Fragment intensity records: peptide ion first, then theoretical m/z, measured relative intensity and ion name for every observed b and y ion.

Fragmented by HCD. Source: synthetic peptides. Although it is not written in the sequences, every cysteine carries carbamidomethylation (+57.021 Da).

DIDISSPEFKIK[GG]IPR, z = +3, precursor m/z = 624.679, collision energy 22
229.118: 20 "b2"
272.172: 1 "y2"
344.145: 28 "b3"
457.229: 8 "b4"
508.324: 1 "y7 2+"
544.261: 3 "b5"
621.372: 15 "y9 2+"
627.394: 1 "y4"
664.888: 17 "y10 2+"
708.404: 74 "y11 2+"
764.946: 21 "y12 2+"
822.459: 100 "y13 2+"

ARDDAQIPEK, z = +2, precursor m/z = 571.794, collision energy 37
147.113: 24 "y1"
228.146: 3 "b2"
265.122: 2 "b5 2+"
276.155: 15 "y2"
329.151: 6 "b6 2+"
343.172: 3 "b3"
373.208: 75 "y3"
458.199: 18 "b4"
486.292: 3 "y4"
529.237: 15 "b5"
657.295: 100 "b6"
685.388: 1 "y6"
770.379: 49 "b7"
915.442: 1 "y8"
996.474: 9 "b9"

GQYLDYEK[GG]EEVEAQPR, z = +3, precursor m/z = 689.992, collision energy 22
186.087: 63 "b2"
272.172: 26 "y2"
349.151: 33 "b3"
350.193: 6 "y6 2+"
400.230: 13 "y3"
414.714: 1 "y7 2+"
462.235: 9 "b4"
471.267: 28 "y4"
479.235: 1 "y8 2+"
556.256: 3 "b8 2+"
577.262: 6 "b5"
600.310: 71 "y5"
620.778: 5 "b9 2+"
664.826: 9 "y10 2+"
685.299: 15 "b10 2+"
699.378: 34 "y6"
734.833: 6 "b11 2+"
740.325: 4 "b6"
746.357: 21 "y11 2+"
799.354: 4 "b12 2+"
803.871: 49 "y12 2+"
828.421: 16 "y7"
834.873: 3 "b13 2+"
860.413: 54 "y13 2+"
869.368: 5 "b7"
898.902: 2 "b14 2+"
941.945: 100 "y14 2+"
957.464: 11 "y8"
1111.505: 3 "b8"
1199.601: 2 "y9"
1240.548: 2 "b9"
1369.591: 4 "b10"

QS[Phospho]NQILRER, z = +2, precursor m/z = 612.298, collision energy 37
175.119: 100 "y1"
304.162: 24 "y2"
343.719: 5 "y5 2+"
407.748: 6 "y6 2+"
464.770: 26 "y7 2+"
573.347: 15 "y4"
686.431: 7 "y5"

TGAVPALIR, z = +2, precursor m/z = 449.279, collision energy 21
159.076: 8 "b2"
230.114: 43 "b3"
285.192: 10 "y5 2+"
329.182: 26 "b4"
334.726: 3 "y6 2+"
472.324: 1 "y4"
569.377: 100 "y5"
668.445: 7 "y6"
739.482: 6 "y7"
796.504: 2 "y8"

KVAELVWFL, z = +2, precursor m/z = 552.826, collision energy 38
132.102: 69 "y1"
228.171: 6 "b2"
279.170: 94 "y2"
299.208: 10 "b3"
428.250: 18 "b4"
465.250: 3 "y3"
541.334: 50 "b5"
640.403: 100 "b6"
826.482: 42 "b7"
973.551: 8 "b8"

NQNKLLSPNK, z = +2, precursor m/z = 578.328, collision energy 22
147.113: 18 "y1"
243.109: 43 "b2"
261.156: 5 "y2"
357.152: 8 "b3"
358.208: 75 "y3"
445.241: 100 "y4"
457.277: 8 "y8 2+"
485.247: 12 "b4"
521.306: 22 "y9 2+"
558.325: 27 "y5"
598.331: 20 "b5"
671.409: 35 "y6"
711.415: 67 "b6"
798.447: 43 "b7"
913.547: 50 "y8"
1009.543: 10 "b9"